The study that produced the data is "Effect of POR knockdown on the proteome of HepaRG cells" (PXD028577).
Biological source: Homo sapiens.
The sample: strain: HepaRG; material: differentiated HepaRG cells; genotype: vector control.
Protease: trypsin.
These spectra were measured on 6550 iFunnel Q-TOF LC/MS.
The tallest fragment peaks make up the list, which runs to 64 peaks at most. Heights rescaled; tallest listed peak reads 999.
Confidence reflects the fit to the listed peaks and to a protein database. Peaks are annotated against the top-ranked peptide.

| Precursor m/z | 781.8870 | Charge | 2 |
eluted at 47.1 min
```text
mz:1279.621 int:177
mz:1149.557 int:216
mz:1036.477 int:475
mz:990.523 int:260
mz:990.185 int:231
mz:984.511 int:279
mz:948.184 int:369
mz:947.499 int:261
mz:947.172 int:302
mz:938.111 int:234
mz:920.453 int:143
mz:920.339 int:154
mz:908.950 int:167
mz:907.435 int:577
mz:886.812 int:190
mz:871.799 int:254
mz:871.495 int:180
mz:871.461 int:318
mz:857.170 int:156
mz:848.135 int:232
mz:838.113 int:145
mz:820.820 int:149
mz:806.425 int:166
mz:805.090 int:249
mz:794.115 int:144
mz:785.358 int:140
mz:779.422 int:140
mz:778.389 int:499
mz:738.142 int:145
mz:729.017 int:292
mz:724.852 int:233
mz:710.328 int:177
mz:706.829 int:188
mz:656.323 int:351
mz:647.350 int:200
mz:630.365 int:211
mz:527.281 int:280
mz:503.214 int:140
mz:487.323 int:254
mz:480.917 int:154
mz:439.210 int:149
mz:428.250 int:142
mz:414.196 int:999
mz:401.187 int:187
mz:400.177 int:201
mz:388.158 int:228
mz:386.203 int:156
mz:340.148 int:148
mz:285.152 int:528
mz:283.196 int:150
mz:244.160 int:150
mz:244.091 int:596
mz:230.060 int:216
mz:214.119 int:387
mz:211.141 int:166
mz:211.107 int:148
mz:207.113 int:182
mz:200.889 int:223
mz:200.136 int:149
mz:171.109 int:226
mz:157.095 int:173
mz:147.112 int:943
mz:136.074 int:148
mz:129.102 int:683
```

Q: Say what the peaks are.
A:
y1: 147.112
y4: 487.323
y5: 647.350
y6: 778.389
y7: 907.435
y8: 1036.477
y9: 1149.557
y12^2: 724.852
b2: 214.119
b3: 285.152
b4: 414.196
b5: 527.281
b6: 656.323
b7: 785.358
y1-H2O: 129.102
a4: 386.203
internal-IEEM: 503.214

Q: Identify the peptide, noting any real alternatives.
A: [Carbamyl]-AVAEIEEMC[Carbamidomethyl]NILK
Match probability: 0.90
Lower-ranked matches: none close

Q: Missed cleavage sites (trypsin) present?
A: None were missed.

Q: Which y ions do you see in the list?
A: y1, y4, y5, y6, y7, y8, y9 and y12.